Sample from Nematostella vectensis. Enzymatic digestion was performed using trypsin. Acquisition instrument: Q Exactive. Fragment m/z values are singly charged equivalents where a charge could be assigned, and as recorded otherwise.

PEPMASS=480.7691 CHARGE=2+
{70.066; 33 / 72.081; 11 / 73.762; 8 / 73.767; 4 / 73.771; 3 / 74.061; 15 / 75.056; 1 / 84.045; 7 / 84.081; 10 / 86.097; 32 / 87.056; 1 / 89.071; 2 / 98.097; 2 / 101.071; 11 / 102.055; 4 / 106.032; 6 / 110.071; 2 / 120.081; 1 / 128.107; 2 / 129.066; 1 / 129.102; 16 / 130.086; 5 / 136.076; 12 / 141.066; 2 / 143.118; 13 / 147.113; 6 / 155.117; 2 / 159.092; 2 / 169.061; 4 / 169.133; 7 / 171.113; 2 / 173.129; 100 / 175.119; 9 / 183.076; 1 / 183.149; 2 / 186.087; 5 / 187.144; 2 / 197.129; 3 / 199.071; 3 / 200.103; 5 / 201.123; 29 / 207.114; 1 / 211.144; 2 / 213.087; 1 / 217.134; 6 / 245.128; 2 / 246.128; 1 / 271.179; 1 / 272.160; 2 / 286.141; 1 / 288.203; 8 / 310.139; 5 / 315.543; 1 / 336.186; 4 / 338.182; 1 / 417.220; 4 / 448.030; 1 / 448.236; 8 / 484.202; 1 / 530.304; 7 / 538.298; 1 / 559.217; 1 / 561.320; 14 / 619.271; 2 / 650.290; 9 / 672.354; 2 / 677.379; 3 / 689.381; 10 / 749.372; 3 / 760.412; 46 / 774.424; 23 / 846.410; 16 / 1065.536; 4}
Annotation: y1 +R at 175.119, y2 +I at 288.203, y3 +C[+57.0215] at 448.236, y4 +I at 561.320, y5 +Q at 689.381, y6 +A at 760.412, b2 +TV at 201.123, b3 +A at 272.160, y2-NH3 at 271.179, y5-NH3 at 672.354, a1 at 74.061, a2 at 173.129, internal VA-CO at 143.118, internal VA at 171.113, internal AQ at 200.103, imm V at 72.081, imm Q-NH3 at 84.045, imm L/I at 86.097, imm Q at 101.071
Likeliest peptide: TVAQIC[+57.0215]IR [almost certain]
Modifications: carbamidomethylation on C6
Measured neutral mass: 959.524 Da